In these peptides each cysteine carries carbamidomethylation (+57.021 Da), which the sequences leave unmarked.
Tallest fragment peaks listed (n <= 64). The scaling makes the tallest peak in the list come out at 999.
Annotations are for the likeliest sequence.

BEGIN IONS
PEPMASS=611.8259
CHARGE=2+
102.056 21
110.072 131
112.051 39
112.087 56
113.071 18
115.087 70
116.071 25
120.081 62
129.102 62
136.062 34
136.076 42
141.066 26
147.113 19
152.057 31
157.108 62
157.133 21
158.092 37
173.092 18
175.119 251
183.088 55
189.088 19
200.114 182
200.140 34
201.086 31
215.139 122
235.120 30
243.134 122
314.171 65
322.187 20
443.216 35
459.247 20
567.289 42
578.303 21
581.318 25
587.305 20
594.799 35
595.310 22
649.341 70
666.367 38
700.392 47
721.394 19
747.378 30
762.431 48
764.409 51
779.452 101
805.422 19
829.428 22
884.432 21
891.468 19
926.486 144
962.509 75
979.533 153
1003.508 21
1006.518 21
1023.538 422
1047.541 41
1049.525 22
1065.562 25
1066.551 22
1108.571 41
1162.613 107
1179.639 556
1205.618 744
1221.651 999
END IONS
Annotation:
175.119 → y1 +R
322.187 → y2 +F
459.247 → y3 +H
587.305 → y4 +Q
700.392 → y5 +I
829.428 → y6 +E
926.486 → y7 +P
1023.538 → y8 +P
200.114 → b1 +(+43.01)-R
764.409 → b6
157.108 → y1-H2O
158.092 → y1-NH3
1006.518 → y8-NH3
747.378 → b6-NH3
884.432 → b7-NH3
102.056 → immonium E
110.072 → immonium H
112.087 → immonium R-NH3
120.081 → immonium F
Possible sequences:
1. (+43.01)-RPPEIQHFR - high, 85%
2. other - very low, 15%
PTMs: carbamylation on the N-terminus
Molecular formula: C54H83N19O14
Matched intensity: 28%
Source protein: Histone-lysine N-methyltransferase EHMT2 (EHMT2, Q96KQ7)
Location: 201-209
Taxon: Homo sapiens
Observed mass: 1221.637 Da

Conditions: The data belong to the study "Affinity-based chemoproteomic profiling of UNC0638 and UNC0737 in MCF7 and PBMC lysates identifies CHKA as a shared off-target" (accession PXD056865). This sample is of Homo sapiens origin. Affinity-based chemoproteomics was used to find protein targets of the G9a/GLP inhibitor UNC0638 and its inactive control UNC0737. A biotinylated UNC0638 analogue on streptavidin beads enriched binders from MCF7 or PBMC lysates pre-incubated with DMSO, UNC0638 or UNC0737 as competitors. Sample conditions: strain: MCF7; material: whole cell lysate; extract: affinity pull-down on immobilised UNC0965 (biotinylated UNC0638). The protease used was trypsin. The instrument in this experiment was Q Exactive. Where isotope peaks gave a fragment's charge, it was converted to its singly charged m/z.